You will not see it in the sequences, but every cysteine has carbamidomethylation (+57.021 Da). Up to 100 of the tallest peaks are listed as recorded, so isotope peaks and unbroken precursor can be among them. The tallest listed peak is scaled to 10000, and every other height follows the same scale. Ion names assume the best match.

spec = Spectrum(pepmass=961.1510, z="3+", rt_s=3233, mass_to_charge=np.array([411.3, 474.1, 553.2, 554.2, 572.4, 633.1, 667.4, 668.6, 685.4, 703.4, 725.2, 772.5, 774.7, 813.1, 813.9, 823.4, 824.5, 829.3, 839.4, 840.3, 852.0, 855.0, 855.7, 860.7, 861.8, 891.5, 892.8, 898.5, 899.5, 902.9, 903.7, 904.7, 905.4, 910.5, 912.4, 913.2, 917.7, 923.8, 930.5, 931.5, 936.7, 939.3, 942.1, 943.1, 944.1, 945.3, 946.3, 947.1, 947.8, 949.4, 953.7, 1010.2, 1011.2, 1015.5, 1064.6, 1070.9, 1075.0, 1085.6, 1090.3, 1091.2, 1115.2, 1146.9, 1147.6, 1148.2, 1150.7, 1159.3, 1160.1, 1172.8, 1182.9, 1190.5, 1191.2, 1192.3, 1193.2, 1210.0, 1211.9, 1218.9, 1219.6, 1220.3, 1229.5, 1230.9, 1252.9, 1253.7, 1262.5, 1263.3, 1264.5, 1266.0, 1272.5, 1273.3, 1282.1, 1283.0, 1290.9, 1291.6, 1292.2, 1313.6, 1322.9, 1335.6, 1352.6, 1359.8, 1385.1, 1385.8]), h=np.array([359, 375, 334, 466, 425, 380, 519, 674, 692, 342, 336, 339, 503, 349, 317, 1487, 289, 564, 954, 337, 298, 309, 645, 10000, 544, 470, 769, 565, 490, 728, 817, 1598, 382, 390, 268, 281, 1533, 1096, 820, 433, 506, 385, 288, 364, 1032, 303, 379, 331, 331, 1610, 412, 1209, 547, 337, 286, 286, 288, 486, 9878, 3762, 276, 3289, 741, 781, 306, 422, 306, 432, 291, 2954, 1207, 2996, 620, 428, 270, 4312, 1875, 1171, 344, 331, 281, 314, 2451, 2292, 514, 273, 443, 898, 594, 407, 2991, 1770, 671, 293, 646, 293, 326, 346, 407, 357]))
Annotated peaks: y8 = 891.5, y12 = 1335.6, y15^2+ +EVL = 839.4, y18^2+ +ITQ = 1010.2, y19^2+ +C = 1090.3, y20^2+ +I = 1146.9, y21^2+ +S = 1190.5, y22^2+ +G = 1218.9, y23^2+ +S = 1262.5, y24^2+ +G = 1290.9, y24^3+ = 860.7, y25^3+ +M = 904.7, y26^3+ +G = 923.8, b8 = 703.4, b18^2+ or y26-H2O^3+ = 917.7
Putative peptide: IGMGSGSICITQEVLACGRPQATAIYK
Assignment confidence: 99%
Could also be: n/a
Modifications: only the fixed ones
Formula: C122H205N35O39S3
Mass error: +0.5 ppm
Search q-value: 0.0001
From protein: Inosine-5'-monophosphate dehydrogenase (P50098)
Protein positions: 317-343
Observed mass: 2880.431 Da

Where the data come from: Sample organism: Trypanosoma brucei brucei TREU927. Conditions of this sample: strain: TREU927; material: affinity-purified mitoribosomal small subunit assembly intermediate. Proteolysis: trypsin. The mass spectrometer was LTQ Orbitrap Elite. MS2 resolution: low (0.5 m/z tolerance).